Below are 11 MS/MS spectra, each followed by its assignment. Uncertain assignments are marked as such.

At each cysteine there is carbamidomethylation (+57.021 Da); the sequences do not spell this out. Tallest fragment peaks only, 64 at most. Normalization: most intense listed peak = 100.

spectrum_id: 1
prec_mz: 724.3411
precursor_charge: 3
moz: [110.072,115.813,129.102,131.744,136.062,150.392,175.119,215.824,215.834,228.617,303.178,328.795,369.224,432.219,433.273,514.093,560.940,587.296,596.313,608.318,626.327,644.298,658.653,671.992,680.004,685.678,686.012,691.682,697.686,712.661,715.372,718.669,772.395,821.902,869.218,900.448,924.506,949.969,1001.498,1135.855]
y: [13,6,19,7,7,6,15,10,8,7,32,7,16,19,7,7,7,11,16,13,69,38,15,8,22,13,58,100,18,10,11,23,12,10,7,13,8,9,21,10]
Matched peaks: none made
Possible identities: not identified

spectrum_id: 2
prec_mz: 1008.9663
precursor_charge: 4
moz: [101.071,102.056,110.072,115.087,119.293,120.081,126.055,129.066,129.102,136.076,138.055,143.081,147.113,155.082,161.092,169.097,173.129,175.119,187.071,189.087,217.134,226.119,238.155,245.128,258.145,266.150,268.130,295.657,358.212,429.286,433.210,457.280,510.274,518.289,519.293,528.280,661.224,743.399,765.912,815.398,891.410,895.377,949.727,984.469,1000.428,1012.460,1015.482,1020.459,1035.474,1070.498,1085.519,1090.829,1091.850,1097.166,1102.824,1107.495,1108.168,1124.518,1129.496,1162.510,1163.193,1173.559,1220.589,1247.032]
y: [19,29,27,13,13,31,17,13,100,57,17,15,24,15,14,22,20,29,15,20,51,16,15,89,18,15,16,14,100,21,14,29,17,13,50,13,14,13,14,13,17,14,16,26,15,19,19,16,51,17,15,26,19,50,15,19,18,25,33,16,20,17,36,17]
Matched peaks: none made
Possible identities: no confident match

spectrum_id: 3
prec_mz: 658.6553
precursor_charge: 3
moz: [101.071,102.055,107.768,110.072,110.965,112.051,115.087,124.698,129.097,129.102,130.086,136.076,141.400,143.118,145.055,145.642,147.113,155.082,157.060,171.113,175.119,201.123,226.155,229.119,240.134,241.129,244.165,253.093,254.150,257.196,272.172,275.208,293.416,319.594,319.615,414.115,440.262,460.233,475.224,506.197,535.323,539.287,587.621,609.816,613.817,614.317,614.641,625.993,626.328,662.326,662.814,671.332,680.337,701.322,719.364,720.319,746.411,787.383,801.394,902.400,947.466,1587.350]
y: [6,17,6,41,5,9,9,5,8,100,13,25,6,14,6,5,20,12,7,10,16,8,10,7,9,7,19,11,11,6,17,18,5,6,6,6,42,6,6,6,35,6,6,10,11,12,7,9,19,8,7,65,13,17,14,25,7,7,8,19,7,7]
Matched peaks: none made
Possible identities: unknown

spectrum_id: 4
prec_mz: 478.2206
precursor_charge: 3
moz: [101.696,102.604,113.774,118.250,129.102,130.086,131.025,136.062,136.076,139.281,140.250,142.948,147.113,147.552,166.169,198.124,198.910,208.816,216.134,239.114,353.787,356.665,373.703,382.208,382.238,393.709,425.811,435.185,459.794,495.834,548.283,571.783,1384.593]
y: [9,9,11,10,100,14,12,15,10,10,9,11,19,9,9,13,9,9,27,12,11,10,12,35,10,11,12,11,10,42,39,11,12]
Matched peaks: none made
Possible identities: not identified

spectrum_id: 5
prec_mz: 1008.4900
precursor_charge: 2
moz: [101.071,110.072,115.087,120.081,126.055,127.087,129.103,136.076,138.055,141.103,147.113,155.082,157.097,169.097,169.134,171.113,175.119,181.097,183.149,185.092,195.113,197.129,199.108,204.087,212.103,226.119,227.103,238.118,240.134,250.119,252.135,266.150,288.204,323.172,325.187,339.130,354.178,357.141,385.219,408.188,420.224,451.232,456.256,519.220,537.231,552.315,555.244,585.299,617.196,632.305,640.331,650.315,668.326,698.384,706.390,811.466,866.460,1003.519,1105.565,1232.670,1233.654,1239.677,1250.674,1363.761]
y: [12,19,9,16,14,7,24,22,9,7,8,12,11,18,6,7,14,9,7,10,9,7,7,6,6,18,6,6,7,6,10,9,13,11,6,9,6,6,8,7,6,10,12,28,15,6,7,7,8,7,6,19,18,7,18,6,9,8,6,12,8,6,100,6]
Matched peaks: y1 +K 147.113; y3 +HT 385.219; y4 +A 456.256; y5 +E 585.299; y6 +L 698.384; y7 +L 811.466; y11 1250.674; y12 +I 1363.761; y1-18 129.103; y11-18 1232.670; y11-17 1233.654; b4-98 357.141; b6-98 555.244; b7-98 668.326; int. IPN 325.187; int. LEAH 451.232; imm. H 110.072
Possible identities:
- ESAS[Phospho]PTIPNLDLLEAHTK, likely
- ES[Phospho]ASPTIPNLDLLEAHTK, unlikely

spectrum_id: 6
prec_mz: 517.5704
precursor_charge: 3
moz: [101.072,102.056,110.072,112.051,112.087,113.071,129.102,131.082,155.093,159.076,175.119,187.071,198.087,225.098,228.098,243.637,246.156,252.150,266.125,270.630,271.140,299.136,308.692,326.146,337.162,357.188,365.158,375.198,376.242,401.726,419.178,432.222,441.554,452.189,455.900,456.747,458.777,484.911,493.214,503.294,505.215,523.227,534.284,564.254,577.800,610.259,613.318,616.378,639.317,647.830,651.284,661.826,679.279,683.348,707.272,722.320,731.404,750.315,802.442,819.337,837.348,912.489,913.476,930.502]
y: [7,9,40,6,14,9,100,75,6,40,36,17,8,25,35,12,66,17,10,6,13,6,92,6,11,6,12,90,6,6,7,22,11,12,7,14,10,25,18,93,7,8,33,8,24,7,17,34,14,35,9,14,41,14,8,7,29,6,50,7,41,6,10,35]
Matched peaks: y1 +R 175.119; y2 +A 246.156; y3 +E 375.198; y4 +K 503.294; y4^2 252.150; y5 +I 616.378; y5^2 308.692; y6 +D 731.404; y7 +A 802.442; y7^2 401.726; y8 +Q 930.502; y9^2 +H 534.284; y10^2 +S 577.800; y11^2 +A 613.318; b2 +SA 159.076; y3-18 357.188; y4-17^2 243.637; y8-18 912.489; y8-17 913.476; y8-18^2 456.747; y12-98^2 647.830; y13-98^2 683.348; b3-98 228.098; b4-98 299.136; b6-98 523.227; b7-98 651.284; b7-98^2 326.146; b8-98 722.320; b9-98 837.348; b9-98^2 419.178; a2 131.082; prec-98^3 484.911; int. AD 187.071; int. SH 225.098; int. HQ 266.125; int. HQA 337.162; int. HQAD 452.189; imm. Q 101.072; imm. E 102.056; imm. H 110.072; imm. R-17 112.087
Possible identities:
- SAS[Phospho]ASHQADIKEAR, confident
Mods: phosphorylation on S3; Chemical formula: C59H100N21O26P

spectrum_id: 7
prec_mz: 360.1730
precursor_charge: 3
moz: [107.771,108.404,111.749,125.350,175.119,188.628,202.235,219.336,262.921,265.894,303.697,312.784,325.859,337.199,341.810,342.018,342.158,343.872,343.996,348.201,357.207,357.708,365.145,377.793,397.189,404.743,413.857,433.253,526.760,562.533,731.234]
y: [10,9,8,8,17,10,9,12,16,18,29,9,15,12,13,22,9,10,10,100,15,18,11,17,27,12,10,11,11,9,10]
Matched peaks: y1 +R 175.119; y6^2 397.189; y6-98^2 348.201; y7-98^2 404.743; y8-98^2 433.253
Possible identities:
- DGLPRT[Phospho]PSR, likely
- DGLPRTPS[Phospho]R, unlikely

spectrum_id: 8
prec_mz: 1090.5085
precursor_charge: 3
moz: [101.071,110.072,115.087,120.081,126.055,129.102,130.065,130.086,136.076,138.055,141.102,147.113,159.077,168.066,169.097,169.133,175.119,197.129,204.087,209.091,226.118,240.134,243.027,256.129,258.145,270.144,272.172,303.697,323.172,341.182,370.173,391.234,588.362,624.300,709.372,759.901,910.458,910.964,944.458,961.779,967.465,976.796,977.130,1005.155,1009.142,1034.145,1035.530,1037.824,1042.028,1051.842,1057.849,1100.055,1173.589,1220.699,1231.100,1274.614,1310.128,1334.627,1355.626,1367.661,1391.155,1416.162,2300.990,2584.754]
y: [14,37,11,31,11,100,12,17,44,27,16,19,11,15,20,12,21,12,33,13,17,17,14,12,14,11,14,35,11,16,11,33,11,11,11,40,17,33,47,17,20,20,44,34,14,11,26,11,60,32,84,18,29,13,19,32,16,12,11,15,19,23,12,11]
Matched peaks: none made
Possible identities: no reliable match

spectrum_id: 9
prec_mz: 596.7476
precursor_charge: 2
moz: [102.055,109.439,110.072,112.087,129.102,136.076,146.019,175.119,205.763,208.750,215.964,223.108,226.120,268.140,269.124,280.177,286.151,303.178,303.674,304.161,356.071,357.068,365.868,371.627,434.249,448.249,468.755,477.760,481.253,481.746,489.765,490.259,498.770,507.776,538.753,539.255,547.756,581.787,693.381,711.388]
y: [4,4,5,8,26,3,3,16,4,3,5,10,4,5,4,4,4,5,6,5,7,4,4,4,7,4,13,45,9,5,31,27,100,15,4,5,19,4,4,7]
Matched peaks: none made
Possible identities: unassigned

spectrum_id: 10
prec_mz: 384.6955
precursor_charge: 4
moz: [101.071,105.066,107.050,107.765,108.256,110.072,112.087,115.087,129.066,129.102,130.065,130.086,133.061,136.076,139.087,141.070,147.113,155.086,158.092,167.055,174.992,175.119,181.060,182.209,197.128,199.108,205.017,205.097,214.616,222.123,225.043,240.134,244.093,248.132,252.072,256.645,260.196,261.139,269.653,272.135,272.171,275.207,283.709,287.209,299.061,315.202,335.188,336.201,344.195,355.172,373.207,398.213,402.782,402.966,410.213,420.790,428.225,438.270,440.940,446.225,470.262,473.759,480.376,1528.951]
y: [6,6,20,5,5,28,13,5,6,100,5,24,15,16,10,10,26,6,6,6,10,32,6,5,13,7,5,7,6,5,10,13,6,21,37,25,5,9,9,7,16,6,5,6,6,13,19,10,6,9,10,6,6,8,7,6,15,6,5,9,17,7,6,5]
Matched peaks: none made
Possible identities: no reliable match

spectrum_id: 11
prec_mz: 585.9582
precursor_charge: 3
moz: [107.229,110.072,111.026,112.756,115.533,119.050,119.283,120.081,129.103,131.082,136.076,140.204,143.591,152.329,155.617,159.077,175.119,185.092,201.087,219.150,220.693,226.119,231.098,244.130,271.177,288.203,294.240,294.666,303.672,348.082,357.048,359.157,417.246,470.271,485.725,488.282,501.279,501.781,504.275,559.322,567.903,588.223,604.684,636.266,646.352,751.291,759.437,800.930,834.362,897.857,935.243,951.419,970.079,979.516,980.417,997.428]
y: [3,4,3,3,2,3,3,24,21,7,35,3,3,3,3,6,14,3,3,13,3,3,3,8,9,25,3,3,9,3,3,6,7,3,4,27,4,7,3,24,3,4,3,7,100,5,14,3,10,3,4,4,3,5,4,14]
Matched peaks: none made
Possible identities: unknown

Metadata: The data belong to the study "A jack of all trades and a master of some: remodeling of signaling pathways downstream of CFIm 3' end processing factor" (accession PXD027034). The analysed material came from Homo sapiens. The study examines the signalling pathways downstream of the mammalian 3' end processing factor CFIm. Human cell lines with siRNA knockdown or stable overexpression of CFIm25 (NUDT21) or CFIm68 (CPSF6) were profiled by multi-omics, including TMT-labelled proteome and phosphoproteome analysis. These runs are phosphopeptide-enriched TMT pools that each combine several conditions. Instrument = Q Exactive HF.